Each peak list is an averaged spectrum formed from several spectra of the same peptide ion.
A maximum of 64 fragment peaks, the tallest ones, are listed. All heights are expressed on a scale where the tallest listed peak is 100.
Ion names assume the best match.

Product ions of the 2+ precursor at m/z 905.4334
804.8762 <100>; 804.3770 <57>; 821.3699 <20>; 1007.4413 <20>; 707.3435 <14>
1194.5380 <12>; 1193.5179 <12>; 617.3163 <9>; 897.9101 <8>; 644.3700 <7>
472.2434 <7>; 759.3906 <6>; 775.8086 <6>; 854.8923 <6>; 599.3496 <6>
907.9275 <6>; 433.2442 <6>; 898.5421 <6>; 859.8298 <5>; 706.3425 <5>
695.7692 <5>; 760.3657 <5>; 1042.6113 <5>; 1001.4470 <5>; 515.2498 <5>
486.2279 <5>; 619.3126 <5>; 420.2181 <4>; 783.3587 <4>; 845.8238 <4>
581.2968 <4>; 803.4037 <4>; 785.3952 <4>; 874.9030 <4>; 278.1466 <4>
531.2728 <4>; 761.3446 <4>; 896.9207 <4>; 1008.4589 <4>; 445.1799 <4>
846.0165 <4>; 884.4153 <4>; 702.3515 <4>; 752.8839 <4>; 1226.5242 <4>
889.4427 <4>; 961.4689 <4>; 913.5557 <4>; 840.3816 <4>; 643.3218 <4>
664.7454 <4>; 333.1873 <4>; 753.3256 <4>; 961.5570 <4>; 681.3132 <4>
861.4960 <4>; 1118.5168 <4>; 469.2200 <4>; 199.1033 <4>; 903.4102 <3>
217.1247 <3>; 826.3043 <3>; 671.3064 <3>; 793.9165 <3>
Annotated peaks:
- 472.2434: y4
- 619.3126: y5 +F
- 706.3425: y6 +S
- 821.3699: y7 +D
- 1007.4413: y8 +W
- 1193.5179: y9 +W
- 804.3770: y13 2+
- 854.8923: y14 2+ +T
- 617.3163: b6
- 803.4037: b7 +W
- 486.2279: b5-H2O
- 785.3952: b7-H2O
- 896.9207: precursor-NH3 2+
- 804.8762: y13 2+ isotope
- 1008.4589: y8 isotope
- 1194.5380: y9 isotope
Top hit: TTPFGLWWDSFPEAR
Reliability: confident
Chemical formula: C87H116N20O23
Calculated mass: 1808.8522 Da
Intensity explained: 55%
Cleavages seen: 8 of 14

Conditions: This sample is of Zea mays origin. Fragmentation used: CID.